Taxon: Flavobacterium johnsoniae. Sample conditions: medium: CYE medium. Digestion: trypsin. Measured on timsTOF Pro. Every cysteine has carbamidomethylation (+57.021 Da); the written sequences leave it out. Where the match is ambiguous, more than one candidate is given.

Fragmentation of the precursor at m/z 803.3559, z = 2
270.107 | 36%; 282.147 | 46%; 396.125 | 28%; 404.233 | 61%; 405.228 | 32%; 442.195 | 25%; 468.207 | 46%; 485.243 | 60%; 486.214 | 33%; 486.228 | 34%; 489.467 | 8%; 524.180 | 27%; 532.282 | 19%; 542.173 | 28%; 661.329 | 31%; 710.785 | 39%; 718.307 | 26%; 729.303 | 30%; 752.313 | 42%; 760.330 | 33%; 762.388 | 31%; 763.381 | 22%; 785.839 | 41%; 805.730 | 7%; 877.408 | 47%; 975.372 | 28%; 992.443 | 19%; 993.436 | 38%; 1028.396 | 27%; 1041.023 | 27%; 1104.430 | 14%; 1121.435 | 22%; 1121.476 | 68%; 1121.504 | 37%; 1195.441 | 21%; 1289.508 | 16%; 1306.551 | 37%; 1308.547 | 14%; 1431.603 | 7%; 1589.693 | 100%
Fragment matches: {"b(3)-H2O": 282.147, "y(3)": 404.233, "b(5)-NH3": 468.207, "b(5)": 485.243, "y(4)": 532.282, "y(5)": 661.329, "y(12)(2+)": 718.307, "b(7)": 729.303, "y(6)": 762.388, "y(7)": 877.408, "y(8)": 992.443, "y(9)-NH3": 1104.430, "y(9)": 1121.476, "y(11)-NH3": 1289.508, "y(11)": 1306.551}
Match: AVENAEDDTEQAWK
Assignment confidence: near certain, 99%
Close rivals: nothing close
Monoisotopic mass: 1604.6954 Da
Bond coverage: 9 of 13
Protein match: N-acetylmuramic acid 6-phosphate etherase (murQ, A0A1M5J499)
Residues: 108-121
Precursor neutral mass: 1604.697 Da
Order taken from the database: A1-V2, N4-A5, A12-K14